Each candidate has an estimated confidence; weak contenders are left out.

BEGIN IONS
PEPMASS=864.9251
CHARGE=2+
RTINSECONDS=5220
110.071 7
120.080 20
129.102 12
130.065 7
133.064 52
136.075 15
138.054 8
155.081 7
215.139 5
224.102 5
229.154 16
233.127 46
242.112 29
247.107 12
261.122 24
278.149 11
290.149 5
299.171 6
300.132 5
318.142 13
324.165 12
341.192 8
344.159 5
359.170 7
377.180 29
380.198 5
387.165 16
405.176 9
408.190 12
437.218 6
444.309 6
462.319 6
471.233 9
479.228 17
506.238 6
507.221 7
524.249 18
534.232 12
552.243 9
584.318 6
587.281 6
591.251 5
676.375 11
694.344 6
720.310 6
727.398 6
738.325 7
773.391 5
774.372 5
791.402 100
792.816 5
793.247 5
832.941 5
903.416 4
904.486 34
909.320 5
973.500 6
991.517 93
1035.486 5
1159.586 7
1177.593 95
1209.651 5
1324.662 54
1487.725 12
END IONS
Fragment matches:
mz,ion
120.080,immonium F
136.075,immonium Y
155.081,internal-GP
224.102,b(3)-H2O
233.127,internal-PY-CO
242.112,b(3)
261.122,internal-PY
318.142,internal-GPY
341.192,internal-PSR
377.180,a(4)
387.165,b(4)-H2O
405.176,b(4)
408.190,internal-PYF
524.249,a(5)
534.232,b(5)-H2O
552.243,b(5)
694.344,y(6)
720.310,b(6)-H2O
738.325,b(6)
773.391,y(7)-H2O
774.372,y(7)-NH3
791.402,y(7)
904.486,y(8)
973.500,y(9)-H2O
991.517,y(9)
1035.486,b(9)
1159.586,y(10)-H2O
1177.593,y(10)
1324.662,y(11)
1487.725,y(12)
What it could be:
1) SGPYFWSLPSRFLGD (prob. 0.99)
PTMs: none; Calculated mass: 1727.8308 Da; Intensity explained: 70%; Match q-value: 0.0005; Protein: Basement membrane-specific heparan sulfate proteoglycan core protein (HSPG2, P98160); Position in protein: 986-1000; Neutral mass: 1727.836 Da

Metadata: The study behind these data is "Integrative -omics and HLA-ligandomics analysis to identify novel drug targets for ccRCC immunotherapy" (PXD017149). Organism(s): Homo sapiens. Experimental condition: material: tumor tissue; clinical group: clear cell renal cell carcinoma; extract: HLA class II peptides (Tü39 and L243 immunoprecipitation). Digestion enzyme: none used. Precursors were fragmented using HCD; instrument: LTQ Orbitrap.